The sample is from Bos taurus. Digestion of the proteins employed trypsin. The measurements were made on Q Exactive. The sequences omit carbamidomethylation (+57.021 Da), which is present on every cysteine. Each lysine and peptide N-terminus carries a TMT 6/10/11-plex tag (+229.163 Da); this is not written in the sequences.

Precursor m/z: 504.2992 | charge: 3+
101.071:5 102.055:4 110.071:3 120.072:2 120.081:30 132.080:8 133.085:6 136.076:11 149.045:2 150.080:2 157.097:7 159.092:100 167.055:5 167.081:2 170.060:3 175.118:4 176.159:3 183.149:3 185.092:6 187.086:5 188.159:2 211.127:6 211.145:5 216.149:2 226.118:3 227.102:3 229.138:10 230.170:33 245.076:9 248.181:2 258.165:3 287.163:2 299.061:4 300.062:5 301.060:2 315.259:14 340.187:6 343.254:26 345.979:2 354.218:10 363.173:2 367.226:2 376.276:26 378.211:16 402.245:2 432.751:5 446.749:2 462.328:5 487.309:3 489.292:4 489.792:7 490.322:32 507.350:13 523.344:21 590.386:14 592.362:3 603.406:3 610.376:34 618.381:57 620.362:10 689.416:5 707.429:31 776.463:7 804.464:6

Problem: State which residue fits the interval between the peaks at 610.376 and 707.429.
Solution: Measured gap 97.053 versus residue mass 97.053: a match to proline (P).

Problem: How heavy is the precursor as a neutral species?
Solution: A neutral mass of 1509.876 Da follows from (m/z − 1.00728) × 3.

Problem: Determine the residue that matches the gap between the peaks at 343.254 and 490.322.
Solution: Gap of 147.068 observed, consistent with residue mass 147.068 for phenylalanine (F).

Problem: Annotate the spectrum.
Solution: 101.071 imm Q; 120.081 imm F; 157.097 PS-CO internal; 159.092 imm W; 167.081 PS-H2O internal; 185.092 PS internal; 230.170 intact tag; 315.259 a1; 343.254 b1; 354.218 y4(2+); 376.276 y1; 462.328 a2; 490.322 b2; 523.344 y2; 590.386 a3; 592.362 y3-H2O; 610.376 y3; 618.381 b3; 689.416 y4-H2O; 707.429 y4; 776.463 a4; 804.464 b4

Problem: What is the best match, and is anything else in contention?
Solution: IFQWPSFK
Certainty: very high

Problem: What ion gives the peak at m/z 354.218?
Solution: m/z 354.218 represents y4(2+), namely the last 4 residues (PSFK), charge 2+.

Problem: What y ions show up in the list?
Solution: y1, y2, y3 and y4.